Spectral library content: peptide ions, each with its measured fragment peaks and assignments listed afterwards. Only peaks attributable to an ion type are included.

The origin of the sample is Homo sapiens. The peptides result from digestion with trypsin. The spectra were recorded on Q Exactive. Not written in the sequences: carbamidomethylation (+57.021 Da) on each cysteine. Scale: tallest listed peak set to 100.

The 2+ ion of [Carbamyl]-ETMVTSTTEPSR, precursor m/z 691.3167
```
m/z = 145.061 | ab = 9 | id = a1
m/z = 173.055 | ab = 22 | id = b1
m/z = 175.119 | ab = 16 | id = y1
m/z = 201.122 | ab = 6 | id = internal VT
m/z = 205.100 | ab = 6 | id = internal TM-CO
m/z = 233.095 | ab = 7 | id = internal TM
m/z = 256.093 | ab = 35 | id = b2-H2O
m/z = 274.103 | ab = 59 | id = b2
m/z = 342.177 | ab = 12 | id = y3-NH3
m/z = 359.203 | ab = 40 | id = y3
m/z = 377.148 | ab = 7 | id = a3
m/z = 387.132 | ab = 26 | id = b3-H2O
m/z = 405.143 | ab = 29 | id = b3
m/z = 488.246 | ab = 11 | id = y4
m/z = 504.214 | ab = 11 | id = b4
m/z = 589.293 | ab = 15 | id = y5
m/z = 777.373 | ab = 35 | id = y7
m/z = 860.410 | ab = 8 | id = y8-H2O
m/z = 878.419 | ab = 100 | id = y8
m/z = 977.488 | ab = 45 | id = y9
```
Assignment confidence: 0.90

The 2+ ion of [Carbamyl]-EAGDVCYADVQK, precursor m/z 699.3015
```
m/z = 129.101 | ab = 17 | id = y1-H2O
m/z = 145.061 | ab = 36 | id = a1
m/z = 147.112 | ab = 21 | id = y1
m/z = 173.055 | ab = 100 | id = b1
m/z = 244.092 | ab = 70 | id = b2
m/z = 258.144 | ab = 25 | id = y2-NH3
m/z = 275.170 | ab = 19 | id = y2
m/z = 343.161 | ab = 11 | id = internal DVQ
m/z = 374.239 | ab = 20 | id = y3
m/z = 416.140 | ab = 25 | id = b4
m/z = 489.267 | ab = 28 | id = y4
m/z = 510.163 | ab = 23 | id = internal CYAD
m/z = 560.303 | ab = 25 | id = y5
m/z = 723.366 | ab = 48 | id = y6
m/z = 883.395 | ab = 65 | id = y7
m/z = 982.467 | ab = 19 | id = y8
m/z = 1225.550 | ab = 10 | id = y11
```
Assignment confidence: 0.90